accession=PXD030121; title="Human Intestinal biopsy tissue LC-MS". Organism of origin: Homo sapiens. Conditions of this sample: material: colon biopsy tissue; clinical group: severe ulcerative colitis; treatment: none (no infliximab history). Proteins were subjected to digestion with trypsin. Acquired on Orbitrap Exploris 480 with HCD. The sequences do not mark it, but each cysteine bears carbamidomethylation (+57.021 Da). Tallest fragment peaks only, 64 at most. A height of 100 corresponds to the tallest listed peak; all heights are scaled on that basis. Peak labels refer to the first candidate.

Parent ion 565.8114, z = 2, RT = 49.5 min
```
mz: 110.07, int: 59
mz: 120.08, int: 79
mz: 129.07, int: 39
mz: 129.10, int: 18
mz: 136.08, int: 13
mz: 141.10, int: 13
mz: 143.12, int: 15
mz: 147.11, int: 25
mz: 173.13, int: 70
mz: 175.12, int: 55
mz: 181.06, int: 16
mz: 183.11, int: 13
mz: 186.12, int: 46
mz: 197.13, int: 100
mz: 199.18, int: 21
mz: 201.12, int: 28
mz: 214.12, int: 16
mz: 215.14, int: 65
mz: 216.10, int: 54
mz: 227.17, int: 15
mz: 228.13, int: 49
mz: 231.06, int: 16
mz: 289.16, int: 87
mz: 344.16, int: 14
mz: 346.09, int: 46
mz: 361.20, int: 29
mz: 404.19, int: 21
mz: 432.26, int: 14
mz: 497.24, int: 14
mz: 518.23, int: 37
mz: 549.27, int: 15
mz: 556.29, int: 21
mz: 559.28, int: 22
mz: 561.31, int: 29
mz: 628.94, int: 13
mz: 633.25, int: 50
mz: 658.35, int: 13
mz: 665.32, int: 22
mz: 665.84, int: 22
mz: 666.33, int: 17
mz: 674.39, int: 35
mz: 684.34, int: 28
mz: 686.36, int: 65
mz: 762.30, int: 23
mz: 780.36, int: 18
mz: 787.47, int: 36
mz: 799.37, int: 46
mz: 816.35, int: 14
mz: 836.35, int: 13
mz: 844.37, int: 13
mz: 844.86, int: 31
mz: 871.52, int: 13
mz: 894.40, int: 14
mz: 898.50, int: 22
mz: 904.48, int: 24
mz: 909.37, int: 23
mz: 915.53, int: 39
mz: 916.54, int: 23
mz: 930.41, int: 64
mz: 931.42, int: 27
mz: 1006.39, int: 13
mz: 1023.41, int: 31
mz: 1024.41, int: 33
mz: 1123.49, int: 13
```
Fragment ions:
147.11,y(1) +K
432.26,y(3) +WV
561.31,y(4) +E
674.39,y(5) +I
787.47,y(6) +L
915.53,y(7) +Q
216.10,b(2) +SQ
344.16,b(3) +Q
129.10,y(1)-18
898.50,y(7)-17
Putative IDs: {"SQQLIEWVK": 0.90}
Modified residues: none | Formula: C52H83N13O15 | Precursor mass error: -4.3 ppm | Explained intensity: 15% | Cleavages seen: 6 of 8 | Protein's organism: Homo sapiens | Precursor neutral mass: 1129.608 Da | Stretches of unproven order: S1-Q2, W7-V8
Apparently also in the isolation window: EIINVGHSFHVNFEDNDNR [z=4] - y(1) 175.12, y(2) 289.16, y(3) 404.19, y(4) 518.23, y(5) 633.25, y(6) 762.30, y(7) 909.37, y(8) 1023.41